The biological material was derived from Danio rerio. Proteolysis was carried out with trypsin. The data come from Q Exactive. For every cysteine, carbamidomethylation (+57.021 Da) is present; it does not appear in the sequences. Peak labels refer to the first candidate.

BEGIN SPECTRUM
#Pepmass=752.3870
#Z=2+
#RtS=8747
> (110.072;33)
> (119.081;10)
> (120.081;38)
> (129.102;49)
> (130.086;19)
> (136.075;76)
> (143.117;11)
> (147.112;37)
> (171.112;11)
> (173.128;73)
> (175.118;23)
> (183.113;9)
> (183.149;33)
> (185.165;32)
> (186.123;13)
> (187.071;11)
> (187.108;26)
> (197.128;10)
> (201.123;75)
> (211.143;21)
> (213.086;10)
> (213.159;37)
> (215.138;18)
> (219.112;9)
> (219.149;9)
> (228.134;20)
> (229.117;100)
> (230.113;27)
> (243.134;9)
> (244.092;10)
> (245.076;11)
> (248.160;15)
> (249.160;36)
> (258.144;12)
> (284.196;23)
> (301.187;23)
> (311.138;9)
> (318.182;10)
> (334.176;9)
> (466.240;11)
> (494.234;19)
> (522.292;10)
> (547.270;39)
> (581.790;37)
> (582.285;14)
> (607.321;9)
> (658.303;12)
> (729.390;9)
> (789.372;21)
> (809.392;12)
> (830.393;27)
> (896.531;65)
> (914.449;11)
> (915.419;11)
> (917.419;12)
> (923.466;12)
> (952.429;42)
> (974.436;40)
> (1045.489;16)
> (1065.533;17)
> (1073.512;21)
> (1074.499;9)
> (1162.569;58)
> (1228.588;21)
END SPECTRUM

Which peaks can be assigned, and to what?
{"120.081": "imm. F", "129.102": "y1-H2O", "130.086": "y1-NH3", "147.112": "y1", "185.165": "a2", "213.159": "b2", "258.144": "y2-H2O", "284.196": "b3", "830.393": "y7", "917.419": "y8", "974.436": "y9", "1073.512": "y10"}

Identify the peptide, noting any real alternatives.
IVAFVGSPVEDNEK (secure)
Likely also present: VELPLYNQPSDTK, 2+, precursor 752.39. Ions: b2 229.117, y2 248.160, y5 547.270, y7 789.372, y8 952.429, y10 1162.569